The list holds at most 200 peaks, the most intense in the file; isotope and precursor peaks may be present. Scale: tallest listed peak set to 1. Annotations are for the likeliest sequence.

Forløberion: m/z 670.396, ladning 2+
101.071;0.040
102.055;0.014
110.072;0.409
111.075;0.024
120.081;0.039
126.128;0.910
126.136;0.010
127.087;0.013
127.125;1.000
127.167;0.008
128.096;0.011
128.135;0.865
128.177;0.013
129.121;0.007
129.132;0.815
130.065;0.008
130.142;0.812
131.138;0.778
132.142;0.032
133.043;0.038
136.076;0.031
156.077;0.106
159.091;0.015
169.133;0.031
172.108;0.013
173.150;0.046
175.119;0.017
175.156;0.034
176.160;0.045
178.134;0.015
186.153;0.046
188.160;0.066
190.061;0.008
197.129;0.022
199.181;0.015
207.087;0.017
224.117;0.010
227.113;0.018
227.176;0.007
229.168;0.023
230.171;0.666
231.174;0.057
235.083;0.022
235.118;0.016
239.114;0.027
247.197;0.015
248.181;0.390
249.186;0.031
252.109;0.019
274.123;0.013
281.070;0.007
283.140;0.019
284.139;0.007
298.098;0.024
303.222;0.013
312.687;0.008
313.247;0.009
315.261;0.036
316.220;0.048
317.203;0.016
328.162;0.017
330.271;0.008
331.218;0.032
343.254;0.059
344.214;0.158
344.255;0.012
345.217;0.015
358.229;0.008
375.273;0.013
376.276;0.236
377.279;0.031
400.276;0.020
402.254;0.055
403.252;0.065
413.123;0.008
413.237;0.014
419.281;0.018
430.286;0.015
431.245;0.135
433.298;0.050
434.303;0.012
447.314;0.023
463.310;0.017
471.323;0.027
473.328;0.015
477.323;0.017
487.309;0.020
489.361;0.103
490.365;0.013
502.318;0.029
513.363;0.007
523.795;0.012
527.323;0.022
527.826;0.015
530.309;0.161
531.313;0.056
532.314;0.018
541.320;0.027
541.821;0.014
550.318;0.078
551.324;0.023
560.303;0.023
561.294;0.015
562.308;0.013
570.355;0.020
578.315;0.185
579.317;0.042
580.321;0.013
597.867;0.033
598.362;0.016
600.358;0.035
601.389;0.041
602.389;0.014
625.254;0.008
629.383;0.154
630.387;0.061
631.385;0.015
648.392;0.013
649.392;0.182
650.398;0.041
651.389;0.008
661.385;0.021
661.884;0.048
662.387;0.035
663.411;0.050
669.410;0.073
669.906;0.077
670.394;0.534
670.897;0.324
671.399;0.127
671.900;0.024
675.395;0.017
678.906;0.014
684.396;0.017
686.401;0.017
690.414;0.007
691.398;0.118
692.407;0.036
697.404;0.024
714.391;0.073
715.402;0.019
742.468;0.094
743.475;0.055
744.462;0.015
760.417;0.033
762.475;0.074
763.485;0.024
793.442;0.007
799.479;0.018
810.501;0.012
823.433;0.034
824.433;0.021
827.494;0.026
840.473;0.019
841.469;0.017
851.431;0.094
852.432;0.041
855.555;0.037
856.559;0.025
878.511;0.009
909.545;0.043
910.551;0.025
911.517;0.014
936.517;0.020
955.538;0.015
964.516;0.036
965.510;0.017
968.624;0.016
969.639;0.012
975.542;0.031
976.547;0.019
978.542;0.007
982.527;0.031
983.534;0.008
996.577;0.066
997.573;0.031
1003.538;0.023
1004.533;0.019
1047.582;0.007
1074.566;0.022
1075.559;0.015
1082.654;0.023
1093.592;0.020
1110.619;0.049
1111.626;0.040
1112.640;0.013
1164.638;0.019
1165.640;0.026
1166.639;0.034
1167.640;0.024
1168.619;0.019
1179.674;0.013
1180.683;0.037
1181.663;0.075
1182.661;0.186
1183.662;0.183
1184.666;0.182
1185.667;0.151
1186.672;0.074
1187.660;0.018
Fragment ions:
y1 +K[+229.1629] 376.28
y2 +L 489.36
y3 +C[+57.0215] 649.39
y4 +I 762.48
y5 +F 909.55
y6 +S 996.58
b1 +[+229.1629]-N 344.21
b2 +S 431.25
b3 +F 578.32
b4 +I 691.40
b5 +C[+57.0215] 851.43
b6 +L 964.52
y3-H2O 631.39
y4-H2O 744.46
b2-H2O 413.24
b3-H2O 560.30
b3-NH3 561.29
a1 316.22
a2 403.25
a3 550.32
a5 823.43
a6 936.52
precursor-H2O++ 661.39
precursor-NH3++ 661.88
precursor++ 670.39
immonium F 120.08
immonium C(cam) 133.04
cleaved tag 230.17
tag reporter 126.13
tag reporter 126.14
tag reporter 127.13
tag reporter 128.14
tag reporter 129.13
tag reporter 130.14
tag reporter 131.14
tag reporter M+1 132.14
cleaved tag M+1 231.17
b1 M+1 345.22
y1 M+1 377.28
y2 M+1 490.37
a3 M+1 551.32
b3 M+1 579.32
b3 M+2 580.32
y3 M+1 650.40
precursor-NH3++ M+1 662.39
precursor++ M+1 670.90
precursor++ M+2 671.40
precursor++ M+3 671.90
b4 M+1 692.41
a5 M+1 824.43
b5 M+1 852.43
y5 M+1 910.55
y6 M+1 997.57
Peptide: [+229.1629]-NSFIC[+57.0215]LK[+229.1629]
Conf.: firm
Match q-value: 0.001 | Source protein: Mimecan (OGN, P20774) | Species: Homo sapiens | Neutral mass: 1338.777 Da | Termini: one end was not made by the enzyme | Stretches of unproven order: none

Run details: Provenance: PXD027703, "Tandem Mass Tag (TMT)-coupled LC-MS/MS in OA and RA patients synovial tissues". The sample analysed here came from Homo sapiens. The sample: run type: fraction series; material: synovial tissue; mixed groups: rheumatoid arthritis pools and osteoarthritis pools; extract: high pH reversed-phase peptide fraction. Digestion protease: trypsin. Instrument: Q Exactive; fragmentation: HCD.